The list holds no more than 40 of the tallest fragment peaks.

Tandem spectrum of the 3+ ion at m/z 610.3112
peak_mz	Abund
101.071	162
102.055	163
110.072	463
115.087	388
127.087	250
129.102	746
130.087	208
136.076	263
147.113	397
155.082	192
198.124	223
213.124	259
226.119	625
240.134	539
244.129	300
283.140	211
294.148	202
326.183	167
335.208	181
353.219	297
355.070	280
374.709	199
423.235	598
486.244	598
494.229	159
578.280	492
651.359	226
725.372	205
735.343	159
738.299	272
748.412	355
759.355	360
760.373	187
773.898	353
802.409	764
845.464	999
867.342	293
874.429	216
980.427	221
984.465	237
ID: PQGPPQQGGHPPPPQGRP
Assignment confidence: 90%
Modified residues: none
Monoisotopic mass: 1827.9129 Da
Bond coverage: 6 of 17
Species: Homo sapiens
Neutral mass: 1827.912 Da
Peak assignments:
  651.359 y6
  326.183 y6^2+
  748.412 y7
  374.709 y7^2+
  845.464 y8
  423.235 y8^2+
  725.372 y14^2+
  773.898 y15^2+
  802.409 y16^2+
  226.119 b2
  283.140 b3
  984.465 b10
  198.124 a2
  127.087 internal GP-CO
  155.082 internal GP
  101.071 imm(Q)
  110.072 imm(H)

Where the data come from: Sampled organism(s): Homo sapiens. Conditions of this sample: material: saliva; clinical group: healthy; fraction: 1. Acquired with HCD fragmentation.